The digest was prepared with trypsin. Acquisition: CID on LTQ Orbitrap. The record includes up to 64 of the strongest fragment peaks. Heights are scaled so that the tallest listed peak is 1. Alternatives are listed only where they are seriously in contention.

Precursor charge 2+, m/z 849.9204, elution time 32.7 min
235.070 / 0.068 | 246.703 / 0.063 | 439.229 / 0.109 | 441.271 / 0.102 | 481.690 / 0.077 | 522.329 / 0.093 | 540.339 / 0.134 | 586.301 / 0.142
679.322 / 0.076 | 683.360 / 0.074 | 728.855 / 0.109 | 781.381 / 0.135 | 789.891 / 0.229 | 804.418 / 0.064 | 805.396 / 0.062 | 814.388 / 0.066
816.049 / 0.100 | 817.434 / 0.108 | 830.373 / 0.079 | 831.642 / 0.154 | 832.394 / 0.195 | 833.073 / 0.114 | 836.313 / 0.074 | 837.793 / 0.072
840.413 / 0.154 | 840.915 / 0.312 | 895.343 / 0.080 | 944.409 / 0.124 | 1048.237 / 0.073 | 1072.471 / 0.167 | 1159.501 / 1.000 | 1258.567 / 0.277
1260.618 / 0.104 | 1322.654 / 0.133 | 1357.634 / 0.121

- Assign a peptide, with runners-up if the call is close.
  - EIVVVSQNDEFTYR	very strong

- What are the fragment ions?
  439.229  y3
441.271  b4
522.329  b5-H2O
540.339  b5
586.301  y4
679.322  y11++
728.855  y12++
830.373  y6
840.915  parent-H2O++
944.409  y7
1072.471  y8
1159.501  y9
1258.567  y10
1260.618  b11
1357.634  y11

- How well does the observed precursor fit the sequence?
  Calc. m/z 849.9203, error +0.1 ppm.

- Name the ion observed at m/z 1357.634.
  m/z 1357.634 corresponds to y11, i.e. the last 11 residues (VVSQNDEFTYR), charge 1+.

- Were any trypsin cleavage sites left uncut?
  Zero missed sites.

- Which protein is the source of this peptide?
  Dihydrofolate synthase/folylpolyglutamate synthase (folC, A0AAJ5CS47), residues 226 to 239; the same sequence is also encoded elsewhere (other genes: 9).